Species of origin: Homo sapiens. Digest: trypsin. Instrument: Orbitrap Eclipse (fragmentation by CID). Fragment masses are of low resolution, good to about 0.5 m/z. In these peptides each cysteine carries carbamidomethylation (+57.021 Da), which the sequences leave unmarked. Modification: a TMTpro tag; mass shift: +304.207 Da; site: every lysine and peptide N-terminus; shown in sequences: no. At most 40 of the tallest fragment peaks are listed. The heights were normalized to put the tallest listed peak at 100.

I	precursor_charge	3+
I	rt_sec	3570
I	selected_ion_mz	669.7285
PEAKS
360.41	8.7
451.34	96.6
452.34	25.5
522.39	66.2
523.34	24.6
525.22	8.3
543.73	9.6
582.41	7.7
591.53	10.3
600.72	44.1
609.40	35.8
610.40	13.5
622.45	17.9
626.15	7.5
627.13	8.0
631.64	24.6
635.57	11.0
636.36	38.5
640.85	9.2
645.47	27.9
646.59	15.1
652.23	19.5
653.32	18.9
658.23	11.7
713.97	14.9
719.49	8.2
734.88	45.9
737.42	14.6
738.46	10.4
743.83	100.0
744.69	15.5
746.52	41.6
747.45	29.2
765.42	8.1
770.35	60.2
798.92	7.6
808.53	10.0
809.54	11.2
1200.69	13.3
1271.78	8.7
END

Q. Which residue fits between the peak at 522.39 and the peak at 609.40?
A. Difference 87.01, in line with serine (S) (residue mass 87.03).

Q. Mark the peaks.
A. y1 = 451.34; y2 = 522.39; y3 = 609.40; y4 = 737.42; y5 = 808.53; y10 2+ = 631.64; b3 = 645.47; b4 = 746.52; b8 2+ = 543.73; b9 2+ = 600.72; b10 2+ = 636.36; b12 2+ = 743.83; y4-H2O = 719.49; y10-H2O 2+ = 622.45; b10-H2O 2+ = 627.13; y1 M+1 = 452.34; y2 M+1 = 523.34; y3 M+1 = 610.40; b3 M+1 = 646.59

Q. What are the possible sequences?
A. QVITPGEGIAQSAK (prob. 99%)

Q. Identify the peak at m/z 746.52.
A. m/z 746.52: b4, the first 4 residues (QVIT), charge 1+.

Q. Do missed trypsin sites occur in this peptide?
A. Zero missed sites.

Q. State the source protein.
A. YEATS domain-containing protein 2 (YEATS2, Q9ULM3), residues 631 to 644.

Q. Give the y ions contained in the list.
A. y1, y2, y3, y4, y5 and y10.